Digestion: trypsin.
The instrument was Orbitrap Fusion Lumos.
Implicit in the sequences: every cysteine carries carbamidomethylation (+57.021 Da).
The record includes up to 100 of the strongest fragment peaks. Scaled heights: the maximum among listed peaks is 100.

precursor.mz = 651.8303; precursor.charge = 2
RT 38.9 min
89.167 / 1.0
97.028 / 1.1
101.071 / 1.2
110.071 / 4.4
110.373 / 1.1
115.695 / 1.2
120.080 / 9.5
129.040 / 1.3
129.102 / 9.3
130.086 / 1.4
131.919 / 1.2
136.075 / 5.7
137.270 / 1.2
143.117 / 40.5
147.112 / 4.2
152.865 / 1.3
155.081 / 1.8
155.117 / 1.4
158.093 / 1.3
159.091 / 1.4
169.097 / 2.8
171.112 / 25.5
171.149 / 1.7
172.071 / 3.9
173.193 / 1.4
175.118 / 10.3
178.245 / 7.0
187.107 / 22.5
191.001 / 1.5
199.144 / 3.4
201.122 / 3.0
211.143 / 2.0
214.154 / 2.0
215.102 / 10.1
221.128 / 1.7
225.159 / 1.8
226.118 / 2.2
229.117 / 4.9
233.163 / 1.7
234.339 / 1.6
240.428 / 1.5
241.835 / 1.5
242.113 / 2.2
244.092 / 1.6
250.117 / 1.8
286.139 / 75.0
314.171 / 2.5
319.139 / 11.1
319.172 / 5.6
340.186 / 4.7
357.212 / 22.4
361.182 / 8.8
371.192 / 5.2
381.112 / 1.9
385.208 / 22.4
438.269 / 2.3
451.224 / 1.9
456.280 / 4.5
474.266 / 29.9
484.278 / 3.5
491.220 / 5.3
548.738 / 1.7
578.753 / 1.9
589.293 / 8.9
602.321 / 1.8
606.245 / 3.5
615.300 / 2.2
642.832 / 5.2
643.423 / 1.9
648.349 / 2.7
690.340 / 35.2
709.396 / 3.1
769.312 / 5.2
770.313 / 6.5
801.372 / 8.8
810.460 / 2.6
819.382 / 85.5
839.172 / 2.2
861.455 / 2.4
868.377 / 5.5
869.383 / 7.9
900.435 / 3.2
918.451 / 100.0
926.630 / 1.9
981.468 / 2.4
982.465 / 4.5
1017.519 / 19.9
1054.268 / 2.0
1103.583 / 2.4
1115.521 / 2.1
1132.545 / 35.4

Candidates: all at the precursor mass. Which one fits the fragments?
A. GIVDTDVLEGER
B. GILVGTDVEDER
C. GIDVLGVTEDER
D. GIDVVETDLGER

Option: D; peptide: GIDVVETDLGER. Count of matched b and y ions: 6 for A, 3 for B, 7 for C and 13 for D.

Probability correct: 99%
Explained peaks: y1 = 175.12, y3 = 361.18, y4 = 474.27, y5 = 589.29, y6 = 690.34, y7 = 819.38, y8 = 918.45, y9 = 1017.52, y10 = 1132.55, b2 = 171.11, b3 = 286.14, b4 = 385.21, b5 = 484.28, y1-NH3 = 158.09, y7-H2O = 801.37, y8-H2O = 900.44, y10-NH3 = 1115.52, a2 = 143.12, a4 = 357.21, a5 = 456.28, int VV-CO = 171.15, int DV-CO = 187.11, int VV = 199.14, int ID-CO = 201.12, int DV = 215.10, int ID = 229.12, int DVV = 314.17